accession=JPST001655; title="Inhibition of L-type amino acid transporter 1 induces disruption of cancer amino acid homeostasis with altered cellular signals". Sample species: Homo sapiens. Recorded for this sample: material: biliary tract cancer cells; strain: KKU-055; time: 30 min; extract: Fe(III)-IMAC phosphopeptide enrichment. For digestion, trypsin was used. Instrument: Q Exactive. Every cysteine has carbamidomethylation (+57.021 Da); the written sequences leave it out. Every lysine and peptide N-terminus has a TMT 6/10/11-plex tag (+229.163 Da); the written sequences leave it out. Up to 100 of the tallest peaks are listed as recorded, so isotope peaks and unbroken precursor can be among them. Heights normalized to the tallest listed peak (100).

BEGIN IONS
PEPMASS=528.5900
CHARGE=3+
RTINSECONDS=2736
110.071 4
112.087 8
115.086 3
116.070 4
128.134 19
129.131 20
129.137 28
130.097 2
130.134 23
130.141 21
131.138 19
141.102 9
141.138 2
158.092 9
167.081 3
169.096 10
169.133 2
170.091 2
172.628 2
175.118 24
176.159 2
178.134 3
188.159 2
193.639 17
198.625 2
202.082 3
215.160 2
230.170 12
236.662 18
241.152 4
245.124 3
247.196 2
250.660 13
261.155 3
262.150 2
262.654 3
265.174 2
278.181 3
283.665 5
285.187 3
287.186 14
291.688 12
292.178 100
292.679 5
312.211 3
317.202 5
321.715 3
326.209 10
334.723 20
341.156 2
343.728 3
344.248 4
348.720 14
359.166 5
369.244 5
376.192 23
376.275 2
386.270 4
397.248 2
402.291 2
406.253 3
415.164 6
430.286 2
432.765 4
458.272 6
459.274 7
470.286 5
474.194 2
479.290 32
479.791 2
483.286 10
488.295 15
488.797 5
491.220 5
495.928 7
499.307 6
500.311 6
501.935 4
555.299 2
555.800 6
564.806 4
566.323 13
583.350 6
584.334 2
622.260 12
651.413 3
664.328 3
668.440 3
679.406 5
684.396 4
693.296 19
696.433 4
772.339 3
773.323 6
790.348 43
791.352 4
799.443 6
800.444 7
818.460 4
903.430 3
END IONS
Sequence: RNT(ph)LPAMDNSR [high]
Modifications: phosphorylation on T3
Precursor mass error: -0.5 ppm
Ions assigned:
| m/z | ion |
|---|---|
| 292.178 | b3-H3PO4^2+ |
| 790.348 | y7 |
| 129.137 | reporter ion |
| 175.118 | y1 |
| 376.192 | y3 |
| 130.134 | reporter ion |
| 130.141 | reporter ion |
| 129.131 | reporter ion |
| 128.134 | reporter ion |
| 693.296 | y6 |
| 131.138 | reporter ion |
| 193.639 | b1^2+ |
| 348.720 | b4-H3PO4^2+ |
| 250.660 | b2^2+ |
| 622.260 | y5 |
| 230.170 | tag ion |
| 169.096 | internal PA |
| 483.286 | b2-NH3 |
| 158.092 | y1-NH3 |
| 141.102 | internal PA-CO |
| 112.087 | immonium R-NH3 |
| 495.928 | precursor-H3PO4^3+ |
| 583.350 | b3-H3PO4 |
| 555.800 | b8-H3PO4^2+ |
| 773.323 | y7-NH3 |
| 500.311 | b2 |
| 415.164 | internal PAMD |
| 359.166 | y3-NH3 |
| 491.220 | y4 |
| 292.679 | b3-H3PO4^2+ isotope |
| 791.352 | y7 isotope |
| 386.270 | b1 |
| 696.433 | b4-H3PO4 |
| 432.765 | b6-H3PO4^2+ |
| 772.339 | y7-H2O |
| 245.124 | y2-NH3 |
| 202.082 | internal NS |
| 903.430 | y8 |
| 397.248 | b5-H3PO4^2+ |
| 262.150 | y2 |
| 474.194 | y4-NH3 |